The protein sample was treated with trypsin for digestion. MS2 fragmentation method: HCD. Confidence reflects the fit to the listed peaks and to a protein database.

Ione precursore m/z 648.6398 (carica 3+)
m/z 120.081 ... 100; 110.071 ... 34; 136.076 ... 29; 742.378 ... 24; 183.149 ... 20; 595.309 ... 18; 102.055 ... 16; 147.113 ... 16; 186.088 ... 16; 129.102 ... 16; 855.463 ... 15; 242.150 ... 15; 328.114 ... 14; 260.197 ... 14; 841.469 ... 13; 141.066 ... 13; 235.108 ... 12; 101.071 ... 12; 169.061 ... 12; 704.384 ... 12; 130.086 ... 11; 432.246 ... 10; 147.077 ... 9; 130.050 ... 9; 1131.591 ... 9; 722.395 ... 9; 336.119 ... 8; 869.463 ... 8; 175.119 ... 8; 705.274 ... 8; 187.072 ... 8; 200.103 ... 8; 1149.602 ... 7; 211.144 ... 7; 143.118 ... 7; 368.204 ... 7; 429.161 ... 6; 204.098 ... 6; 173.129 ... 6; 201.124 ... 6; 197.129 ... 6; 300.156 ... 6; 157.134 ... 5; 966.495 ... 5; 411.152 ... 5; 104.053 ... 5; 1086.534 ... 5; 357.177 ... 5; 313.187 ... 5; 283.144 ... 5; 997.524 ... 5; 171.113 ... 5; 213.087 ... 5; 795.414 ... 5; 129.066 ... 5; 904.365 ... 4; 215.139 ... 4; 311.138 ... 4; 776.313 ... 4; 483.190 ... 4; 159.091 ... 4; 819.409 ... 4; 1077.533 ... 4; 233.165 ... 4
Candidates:
1. ANPDDTFEAQLFYGDLK 0.99
Modified residues: none | Calculated monoisotopic mass: 1942.8949 Da | Precursor error: +1.4 ppm | Precursor neutral mass: 1942.898 Da | Order not shown by the fragments: A1-N2, D4-Q10, G14-D15
Matched peaks:
120.081 → imm F
136.076 → imm Y
742.378 → y(6)
595.309 → y(5)
102.055 → imm E
147.113 → y(1)
186.088 → b(2)
129.102 → y(1)-H2O
855.463 → y(7)
328.114 → int(PDD)
260.197 → y(2)
101.071 → imm Q
169.061 → b(2)-NH3
130.086 → y(1)-NH3
432.246 → y(4)
336.119 → int(YGD)
705.274 → int(PDDTFE)
429.161 → int(PDDT)
966.495 → y(8)-NH3
313.187 → int(AQL)
283.144 → b(3)
483.190 → int(FYGD)